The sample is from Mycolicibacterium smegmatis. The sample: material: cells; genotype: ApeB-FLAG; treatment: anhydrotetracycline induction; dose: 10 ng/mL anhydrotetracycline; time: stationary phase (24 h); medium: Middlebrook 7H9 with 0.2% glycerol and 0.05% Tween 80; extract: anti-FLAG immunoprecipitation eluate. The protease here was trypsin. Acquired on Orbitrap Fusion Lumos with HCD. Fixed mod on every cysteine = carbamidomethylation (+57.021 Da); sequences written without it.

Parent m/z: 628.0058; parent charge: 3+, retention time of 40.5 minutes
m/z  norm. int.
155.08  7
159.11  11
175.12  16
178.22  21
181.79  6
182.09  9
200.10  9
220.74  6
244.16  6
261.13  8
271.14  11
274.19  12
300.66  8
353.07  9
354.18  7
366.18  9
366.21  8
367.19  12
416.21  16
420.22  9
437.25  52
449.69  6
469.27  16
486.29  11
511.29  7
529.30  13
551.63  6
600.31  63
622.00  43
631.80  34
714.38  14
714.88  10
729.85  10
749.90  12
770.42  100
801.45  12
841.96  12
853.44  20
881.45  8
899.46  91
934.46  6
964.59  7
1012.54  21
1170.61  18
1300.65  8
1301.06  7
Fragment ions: 175.12 = y1 | 182.09 = b2-H2O | 200.10 = b2 | 271.14 = b3 | 274.19 = y2 | 300.66 = y4²⁺ | 366.21 = b4-H2O | 367.19 = b4-NH3 | 416.21 = int(AKES) | 420.22 = y3-NH3 | 437.25 = y3 | 600.31 = y4 | 622.00 = precursor-H2O³⁺ | 714.38 = y12²⁺ | 714.88 = b14-NH3²⁺ | 749.90 = y13²⁺ | 770.42 = y6 | 841.96 = y15²⁺ | 853.44 = b9-NH3 | 881.45 = y7-H2O | 899.46 = y7 | 1012.54 = y8 | 1170.61 = y10
Call: QAALAKESAIEGLYYVR (firm)
Modified residues: none
Molecular formula: C85H136N22O26
Share of listed intensity explained: 71%
Source protein: DUF1542 domain-containing protein (MSMEG_4681, A0R1A4)
Organism: Mycolicibacterium smegmatis
Order taken from the database: Q1-A2, K6-E7, S8-A9, G12-L13